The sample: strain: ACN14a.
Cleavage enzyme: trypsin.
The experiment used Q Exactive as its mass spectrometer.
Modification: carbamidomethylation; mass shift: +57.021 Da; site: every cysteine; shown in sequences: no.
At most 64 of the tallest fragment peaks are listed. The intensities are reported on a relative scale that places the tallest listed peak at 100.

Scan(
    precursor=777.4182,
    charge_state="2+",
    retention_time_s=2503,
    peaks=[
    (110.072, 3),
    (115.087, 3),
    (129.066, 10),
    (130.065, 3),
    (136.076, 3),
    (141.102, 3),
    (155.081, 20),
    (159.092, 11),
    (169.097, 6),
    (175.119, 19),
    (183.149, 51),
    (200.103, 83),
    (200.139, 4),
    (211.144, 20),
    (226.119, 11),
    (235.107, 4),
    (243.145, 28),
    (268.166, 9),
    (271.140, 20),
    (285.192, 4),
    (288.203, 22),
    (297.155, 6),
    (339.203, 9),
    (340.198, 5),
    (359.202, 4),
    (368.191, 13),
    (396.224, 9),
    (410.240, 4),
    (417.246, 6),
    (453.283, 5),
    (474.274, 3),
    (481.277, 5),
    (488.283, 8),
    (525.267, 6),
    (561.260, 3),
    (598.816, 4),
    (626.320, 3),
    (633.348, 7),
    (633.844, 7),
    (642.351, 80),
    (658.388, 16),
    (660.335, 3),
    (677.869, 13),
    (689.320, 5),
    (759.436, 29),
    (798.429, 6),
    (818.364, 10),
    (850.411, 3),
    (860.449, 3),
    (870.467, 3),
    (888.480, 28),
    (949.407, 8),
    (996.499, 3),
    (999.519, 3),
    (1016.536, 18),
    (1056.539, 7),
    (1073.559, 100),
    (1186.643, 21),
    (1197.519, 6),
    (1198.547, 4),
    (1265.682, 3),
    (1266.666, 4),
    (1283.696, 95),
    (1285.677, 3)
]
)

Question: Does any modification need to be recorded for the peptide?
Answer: None.

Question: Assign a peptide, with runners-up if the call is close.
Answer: AGAAPIGQETGLAEIR, 0.99

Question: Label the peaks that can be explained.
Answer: 129.07: b2+; 141.10: int. AP-CO; 169.10: int. AP; 175.12: y1+; 183.15: int. PI-CO; 200.10: b3+; 211.14: int. PI; 243.15: a4+; 268.17: int. PIG; 271.14: b4+; 288.20: y2+; 297.16: int. GAAP; 339.20: int. APIG; 340.20: a5+; 368.19: b5+; 396.22: int. PIGQ; 417.25: y3+; 453.28: a6+; 481.28: b6+; 488.28: y4+; 525.27: int. PIGQE; 633.35: y12-H2O++; 633.84: y12-NH3++; 642.35: y12++; 658.39: y6+; 677.87: y13++; 759.44: y7+; 870.47: y8-H2O+; 888.48: y8+; 999.52: y9-NH3+; 1016.54: y9+; 1056.54: y10-NH3+; 1073.56: y10+; 1186.64: y11+; 1265.68: y12-H2O+; 1266.67: y12-NH3+; 1283.70: y12+
Another precursor seems to contribute: IGEVHEGGATMDWMEQEQER/3 at m/z 778.00, with 561.26: y4+; 689.32: y5+; 818.36: y6+; 850.41: b9+; 949.41: y7+; 1197.52: b12+